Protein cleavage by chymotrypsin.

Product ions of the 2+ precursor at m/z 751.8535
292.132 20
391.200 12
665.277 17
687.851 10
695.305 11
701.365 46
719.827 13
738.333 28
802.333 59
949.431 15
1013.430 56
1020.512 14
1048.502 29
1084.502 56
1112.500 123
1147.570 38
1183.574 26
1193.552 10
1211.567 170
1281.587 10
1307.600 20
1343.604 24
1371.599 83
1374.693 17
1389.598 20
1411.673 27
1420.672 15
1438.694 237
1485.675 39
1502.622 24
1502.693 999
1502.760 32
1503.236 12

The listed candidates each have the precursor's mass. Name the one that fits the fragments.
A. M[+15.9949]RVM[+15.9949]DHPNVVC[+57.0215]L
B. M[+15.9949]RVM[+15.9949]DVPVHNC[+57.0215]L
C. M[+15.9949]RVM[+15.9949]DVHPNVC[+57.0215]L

A

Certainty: very strong
Annotation: 292.132 y2+ | 391.200 y3+ | 665.277 b5+ | 701.365 y6+ | 738.333 b6-CH4SO+ | 802.333 b6+ | 949.431 b8-CH4SO+ | 1013.430 b8+ | 1048.502 b9-CH4SO+ | 1084.502 a9+ | 1112.500 b9+ | 1147.570 b10-CH4SO+ | 1183.574 a10+ | 1193.552 b10-H2O+ | 1211.567 b10+ | 1307.600 b11-CH4SO+ | 1343.604 a11+ | 1371.599 b11+ | 1502.693 parent+